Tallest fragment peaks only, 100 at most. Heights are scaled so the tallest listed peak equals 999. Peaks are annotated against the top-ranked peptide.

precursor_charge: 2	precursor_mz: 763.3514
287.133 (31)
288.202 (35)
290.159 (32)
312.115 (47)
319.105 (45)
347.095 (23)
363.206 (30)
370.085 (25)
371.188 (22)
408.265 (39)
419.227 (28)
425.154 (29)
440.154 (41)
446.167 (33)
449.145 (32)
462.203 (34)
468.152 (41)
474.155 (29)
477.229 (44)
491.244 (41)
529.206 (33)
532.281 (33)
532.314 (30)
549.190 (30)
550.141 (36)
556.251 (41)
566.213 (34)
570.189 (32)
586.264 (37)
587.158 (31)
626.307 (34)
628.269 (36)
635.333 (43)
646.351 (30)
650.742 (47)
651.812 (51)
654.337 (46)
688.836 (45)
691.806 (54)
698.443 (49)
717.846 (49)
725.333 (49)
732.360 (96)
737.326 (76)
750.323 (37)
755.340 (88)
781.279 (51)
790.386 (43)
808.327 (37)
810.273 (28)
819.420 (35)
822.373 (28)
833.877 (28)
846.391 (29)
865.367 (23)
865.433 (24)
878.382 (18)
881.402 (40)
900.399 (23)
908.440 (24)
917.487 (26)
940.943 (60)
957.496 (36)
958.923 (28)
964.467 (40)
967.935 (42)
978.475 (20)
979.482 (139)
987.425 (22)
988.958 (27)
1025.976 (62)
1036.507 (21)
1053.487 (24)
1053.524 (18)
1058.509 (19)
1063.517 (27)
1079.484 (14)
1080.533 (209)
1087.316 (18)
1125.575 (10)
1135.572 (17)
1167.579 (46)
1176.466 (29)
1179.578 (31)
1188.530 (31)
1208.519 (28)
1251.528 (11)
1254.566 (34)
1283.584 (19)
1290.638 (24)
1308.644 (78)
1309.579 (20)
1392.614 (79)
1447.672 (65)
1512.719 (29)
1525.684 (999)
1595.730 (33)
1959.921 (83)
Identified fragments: {"419.23": "y4", "532.31": "y5 +I", "646.35": "y6 +N", "979.48": "y9 +PD[Cation:Na]V", "1080.53": "y10 +T", "1179.58": "y11 +V", "1308.64": "y12 +E", "347.10": "b3 +GC[Carbamidomethyl]E", "446.17": "b4 +V", "781.28": "b7 +TPD[Cation:Na]", "1251.53": "b12", "1063.52": "y10-NH3", "1290.64": "y12-H2O", "529.21": "b5-H2O", "319.11": "a3", "1525.68": "p"}
Proposed peptides: {"GC[Carbamidomethyl]EVTPDVNISGQK, carrying a sodium ion in place of a proton (+21.982 Da) at an undetermined site": "90%"}
Source protein: Fermitin family homolog 2 (Fermt2, Q8CIB5)
Location: 425-438
Neutral mass: 1524.688 Da

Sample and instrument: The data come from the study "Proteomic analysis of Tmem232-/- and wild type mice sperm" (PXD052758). The biological source of the sample is Mus musculus. The sample: material: sperm from caudal epididymis; time: 8 weeks old; multiplexed genotypes: Tmem232 knockout and wild type. The peptides come from proteins digested with trypsin. Spectra from timsTOF Pro. Processing: isotope clusters collapsed and converted to charge 1; other peaks left as measured.